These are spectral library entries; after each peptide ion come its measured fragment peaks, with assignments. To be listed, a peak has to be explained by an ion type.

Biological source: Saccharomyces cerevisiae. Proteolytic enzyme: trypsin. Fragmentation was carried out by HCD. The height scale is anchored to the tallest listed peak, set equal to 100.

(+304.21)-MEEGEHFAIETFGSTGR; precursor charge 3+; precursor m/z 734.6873
158.092	9	y1-NH3+
175.119	13	y1+
215.114	7	y2-NH3+
221.128	5	int TF-CO
232.140	5	y2+
243.134	5	int IE
249.123	5	int TF
257.140	8	int HF-CO
267.109	5	int EH
285.135	7	int HF
305.214	15	tag ion
316.162	6	y3-NH3+
324.130	7	int GEH
333.188	7	y3+
408.259	6	a1+
436.255	19	b1+
477.242	8	y5+
500.230	7	b6-H2O++
509.235	45	b6++
565.298	18	b2+
582.770	11	b7++
618.287	6	b8++
624.310	12	y6+
666.345	6	a3+
694.340	20	b3+
725.358	26	y7+
751.361	36	b4+
836.391	10	y8-H2O+
852.409	38	a5+
854.400	27	y8+
880.404	100	b5+
967.484	28	y9+
1017.463	5	b6+
1020.509	5	y10-H2O+
1038.521	46	y10+
1167.580	6	y11-H2O+
1185.589	32	y11+
1322.644	5	y12+
Estimated confidence: 0.99

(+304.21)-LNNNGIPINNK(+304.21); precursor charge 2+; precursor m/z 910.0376
229.093	8	int NN
305.214	42	tag ion
325.187	9	int PIN
390.303	32	a1+
418.299	42	b1+
439.229	10	int PINN
451.320	27	y1+
532.341	14	b2+
565.363	10	y2+
646.385	22	b3+
679.405	37	y3+
760.426	20	b4+
789.452	11	a5+
800.422	16	b5-NH3+
817.449	100	b5+
872.516	17	y5-NH3+
889.542	78	y5+
902.538	46	a6+
913.504	15	b6-NH3+
930.533	38	b6+
Estimated confidence: 0.99

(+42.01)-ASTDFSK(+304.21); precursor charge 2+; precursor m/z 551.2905
173.092	3	a2+
183.076	20	b2-H2O+
201.087	25	b2+
284.124	22	b3-H2O+
286.103	59	int STD-H2O
304.114	24	int STD
305.214	13	tag ion
399.151	12	b4-H2O+
451.320	63	y1+
520.341	4	y2-H2O+
538.352	100	y2+
667.409	3	y3-H2O+
685.420	25	y3+
782.436	2	y4-H2O+
800.447	8	y4+
Estimated confidence: 0.99

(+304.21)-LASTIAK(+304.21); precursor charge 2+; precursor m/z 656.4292
305.214	84	tag ion
390.303	70	a1+
418.298	100	b1+
451.320	76	y1+
461.341	10	a2+
489.335	57	b2+
522.357	58	y2+
548.372	12	a3+
558.357	7	b3-H2O+
576.367	47	b3+
635.441	20	y3+
649.420	17	a4+
659.404	35	b4-H2O+
677.415	70	b4+
718.478	5	y4-H2O+
736.489	18	y4+
762.503	10	a5+
772.488	16	b5-H2O+
790.499	27	b5+
823.520	17	y5+
861.537	21	b6+
894.557	16	y6+
Estimated confidence: 0.99